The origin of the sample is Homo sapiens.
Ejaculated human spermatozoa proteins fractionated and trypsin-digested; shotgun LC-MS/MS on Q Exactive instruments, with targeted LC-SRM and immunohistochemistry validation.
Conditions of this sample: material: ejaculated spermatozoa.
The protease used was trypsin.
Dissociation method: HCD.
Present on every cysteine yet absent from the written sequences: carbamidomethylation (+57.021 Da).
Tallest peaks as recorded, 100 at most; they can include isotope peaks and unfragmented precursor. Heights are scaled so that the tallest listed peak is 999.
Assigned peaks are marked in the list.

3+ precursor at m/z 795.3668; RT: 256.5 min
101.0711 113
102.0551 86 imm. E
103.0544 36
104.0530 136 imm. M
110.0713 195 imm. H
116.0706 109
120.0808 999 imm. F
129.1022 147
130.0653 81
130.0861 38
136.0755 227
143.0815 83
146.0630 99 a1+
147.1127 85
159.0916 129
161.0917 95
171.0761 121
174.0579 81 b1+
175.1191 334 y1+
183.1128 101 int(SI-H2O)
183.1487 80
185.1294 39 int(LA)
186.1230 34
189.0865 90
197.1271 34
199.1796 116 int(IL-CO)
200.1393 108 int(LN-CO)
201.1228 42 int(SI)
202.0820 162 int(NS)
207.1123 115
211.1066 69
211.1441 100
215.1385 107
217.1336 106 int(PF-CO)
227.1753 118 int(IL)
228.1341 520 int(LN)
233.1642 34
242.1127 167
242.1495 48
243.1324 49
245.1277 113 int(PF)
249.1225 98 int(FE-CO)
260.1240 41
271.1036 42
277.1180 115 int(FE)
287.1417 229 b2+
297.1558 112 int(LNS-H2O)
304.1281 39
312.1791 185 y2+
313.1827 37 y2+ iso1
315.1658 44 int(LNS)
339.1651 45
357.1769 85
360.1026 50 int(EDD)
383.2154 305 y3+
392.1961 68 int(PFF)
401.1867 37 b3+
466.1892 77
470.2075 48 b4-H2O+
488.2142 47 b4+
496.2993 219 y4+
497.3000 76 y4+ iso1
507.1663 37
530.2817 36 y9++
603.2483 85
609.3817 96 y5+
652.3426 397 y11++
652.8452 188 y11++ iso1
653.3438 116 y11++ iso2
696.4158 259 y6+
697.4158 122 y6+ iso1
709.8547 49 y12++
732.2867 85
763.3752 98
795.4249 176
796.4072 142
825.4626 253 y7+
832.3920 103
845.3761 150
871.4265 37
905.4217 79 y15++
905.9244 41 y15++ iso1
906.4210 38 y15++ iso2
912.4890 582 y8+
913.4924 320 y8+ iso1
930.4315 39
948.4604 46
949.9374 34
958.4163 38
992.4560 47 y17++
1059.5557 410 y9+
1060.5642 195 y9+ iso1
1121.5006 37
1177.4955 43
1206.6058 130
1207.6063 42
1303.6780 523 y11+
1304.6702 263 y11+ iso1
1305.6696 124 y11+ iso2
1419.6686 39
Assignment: (ac)-MLNSSFEDDPFFSESILAHR [99%]
Formula: C106H154N26O35S; Matched intensity: 70%; Organism: Homo sapiens; Stretches of unproven order: F6-D8, P10-F11